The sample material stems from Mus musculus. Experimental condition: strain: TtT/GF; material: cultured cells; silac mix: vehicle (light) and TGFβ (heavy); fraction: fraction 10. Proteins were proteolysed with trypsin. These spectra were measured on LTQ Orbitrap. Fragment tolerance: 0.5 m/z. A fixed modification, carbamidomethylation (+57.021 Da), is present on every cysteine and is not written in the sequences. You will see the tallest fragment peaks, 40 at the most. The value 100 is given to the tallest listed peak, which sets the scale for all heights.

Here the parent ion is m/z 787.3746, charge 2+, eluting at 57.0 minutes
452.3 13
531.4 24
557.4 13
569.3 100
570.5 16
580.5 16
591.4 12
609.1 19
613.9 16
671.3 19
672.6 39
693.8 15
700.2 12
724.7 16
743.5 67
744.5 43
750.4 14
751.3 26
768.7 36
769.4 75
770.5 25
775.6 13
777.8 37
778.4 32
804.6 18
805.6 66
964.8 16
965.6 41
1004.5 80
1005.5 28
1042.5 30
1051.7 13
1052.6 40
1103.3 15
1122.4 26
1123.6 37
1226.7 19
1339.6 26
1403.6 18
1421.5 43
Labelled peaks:
452.3  y3 +WIK(+6)
580.5  y4 +Q
805.6  y6 +PQ
965.6  y7 +C
1052.6  y8 +S
1123.6  y9 +A
609.1  b6
769.4  b7 +C
1122.4  b10 +PQQ
1421.5  b12 +WI
591.4  b6-H2O
751.3  b7-H2O
1403.6  b12-H2O
778.4  prec-H2O++
770.5  b7 isotope
Proposed sequence: SSFEASCPQQWIK(+6) (very strong, 99%)
Chemical formula: C63[13C]6H102N18O22S
Calculated monoisotopic mass: 1572.7338 Da
Error: +0.5 ppm
Backbone bonds with an ion: 7 of 12
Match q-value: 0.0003
Source protein: Cytochrome c oxidase assembly factor 6 homolog (Coa6, Q8BGD8)
Taxon: Mus musculus
Neutral mass: 1572.735 Da
Order not shown by the fragments: S1-E4, P8-Q9, W11-I12